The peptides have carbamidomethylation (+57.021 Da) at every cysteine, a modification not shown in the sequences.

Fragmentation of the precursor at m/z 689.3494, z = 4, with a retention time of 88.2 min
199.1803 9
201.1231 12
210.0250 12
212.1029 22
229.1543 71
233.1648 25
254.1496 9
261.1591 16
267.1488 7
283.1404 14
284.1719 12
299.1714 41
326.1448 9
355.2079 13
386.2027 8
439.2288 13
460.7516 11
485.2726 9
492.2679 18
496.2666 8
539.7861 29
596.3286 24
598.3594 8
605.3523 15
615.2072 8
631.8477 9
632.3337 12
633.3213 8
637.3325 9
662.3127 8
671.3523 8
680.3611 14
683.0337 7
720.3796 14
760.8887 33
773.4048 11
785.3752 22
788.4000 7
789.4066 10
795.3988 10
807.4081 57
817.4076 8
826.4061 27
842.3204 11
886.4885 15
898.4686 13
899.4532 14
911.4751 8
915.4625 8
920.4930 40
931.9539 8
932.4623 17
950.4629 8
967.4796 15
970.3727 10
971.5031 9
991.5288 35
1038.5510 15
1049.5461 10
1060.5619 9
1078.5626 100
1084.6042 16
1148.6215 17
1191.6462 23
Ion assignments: 284.1719 y(2) | 355.2079 y(3) | 492.2679 y(4) | 605.3523 y(5) | 720.3796 y(6) | 807.4081 y(7) | 991.5288 y(9) | 496.2666 y(9)++ | 1078.5626 y(10) | 539.7861 y(10)++ | 1191.6462 y(11) | 596.3286 y(11)++ | 631.8477 y(12)++ | 967.4796 y(18)++ | 920.4930 b(9) | 460.7516 b(9)++ | 267.1488 y(2)-NH3 | 789.4066 y(7)-H2O | 1060.5619 y(10)-H2O | 680.3611 y(13)-NH3++ | 201.1231 int LS | 212.1029 int PN | 283.1404 int PNA | 299.1714 int NAL | 386.2027 int TNAV
Candidates, best first:
1. [Carbamyl]-ALTNAVAHVDDMPNALSALSDLHAHK (90%)
Mods: carbamylation on the N-terminus
Elemental formula: C117H188N36O39S
Precursor error: +4.7 ppm
Share of listed intensity explained: 51%
Bonds covered: 12 of 25
Source protein: Hemoglobin subunit alpha (HBA1, P69905)
Order not shown by the fragments: A1-H8, D10-N14, A18-L19, H25-K26

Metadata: Sample from Homo sapiens. Sample details: material: lung tissue; clinical group: adjacent non-malignant lung tissue; method: nanoLC-MS/MS, Q Exactive Plus, data-dependent, label-free. Fragmentation = HCD.